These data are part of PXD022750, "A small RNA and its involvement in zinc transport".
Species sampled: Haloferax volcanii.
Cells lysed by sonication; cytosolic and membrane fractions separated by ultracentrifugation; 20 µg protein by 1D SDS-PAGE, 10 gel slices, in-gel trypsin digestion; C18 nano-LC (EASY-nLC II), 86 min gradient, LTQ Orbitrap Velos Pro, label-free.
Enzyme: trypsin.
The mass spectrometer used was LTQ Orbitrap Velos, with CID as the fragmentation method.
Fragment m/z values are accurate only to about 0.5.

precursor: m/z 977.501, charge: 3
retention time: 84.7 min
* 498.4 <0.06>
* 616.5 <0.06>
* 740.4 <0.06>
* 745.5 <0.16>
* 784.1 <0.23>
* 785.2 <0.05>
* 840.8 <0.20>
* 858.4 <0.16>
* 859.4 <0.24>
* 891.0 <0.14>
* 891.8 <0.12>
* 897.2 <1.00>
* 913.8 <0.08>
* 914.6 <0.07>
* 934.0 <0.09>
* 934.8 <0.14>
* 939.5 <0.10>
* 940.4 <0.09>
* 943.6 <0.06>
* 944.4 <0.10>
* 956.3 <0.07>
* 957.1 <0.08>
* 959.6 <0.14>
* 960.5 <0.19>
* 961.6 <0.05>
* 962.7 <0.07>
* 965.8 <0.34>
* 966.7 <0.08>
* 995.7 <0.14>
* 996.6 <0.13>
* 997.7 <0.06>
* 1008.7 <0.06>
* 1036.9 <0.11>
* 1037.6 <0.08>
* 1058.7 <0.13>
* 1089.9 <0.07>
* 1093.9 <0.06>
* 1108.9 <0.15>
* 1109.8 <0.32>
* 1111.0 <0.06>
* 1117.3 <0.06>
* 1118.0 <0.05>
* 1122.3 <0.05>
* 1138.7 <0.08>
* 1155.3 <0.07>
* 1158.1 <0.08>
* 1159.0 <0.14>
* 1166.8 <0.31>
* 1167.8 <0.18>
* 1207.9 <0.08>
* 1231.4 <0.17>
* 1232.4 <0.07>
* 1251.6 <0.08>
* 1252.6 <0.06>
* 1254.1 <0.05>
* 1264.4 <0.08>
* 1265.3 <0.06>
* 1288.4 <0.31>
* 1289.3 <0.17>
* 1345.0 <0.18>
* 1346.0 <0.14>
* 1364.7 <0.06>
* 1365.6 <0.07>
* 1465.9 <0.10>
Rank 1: IEINEDTGEHLISGQGELHLEVITQR
Estimated confidence: confident
Mods: none
Chemical formula: C125H204N36O45
Theoretical neutral mass: 2929.4781 Da
Explained intensity: 57%
Cleavages seen: 16 of 25
Protein: Elongation factor 2 (fusA, A0A558GC71)
Position in protein: 422-447
Annotation:
  498.4 y8^2
  616.5 y5
  740.4 y13^2
  745.5 y6
  784.1 y14^2
  840.8 y15^2
  858.4 y7
  859.4 y23^3
  897.2 y16^2 or y24^3
  959.6 b18-18^2
  965.8 y17^2
  995.7 y8
  1036.9 b19^2
  1058.7 y19^2
  1093.9 b20^2
  1108.9 y9 or y20^2
  1138.7 b10
  1166.8 y21^2
  1207.9 b22^2
  1231.4 y22^2
  1251.6 b11
  1252.6 b11 13C
  1264.4 b23^2
  1288.4 y23^2
  1345.0 y24^2
  1364.7 b12
  1365.6 b12 13C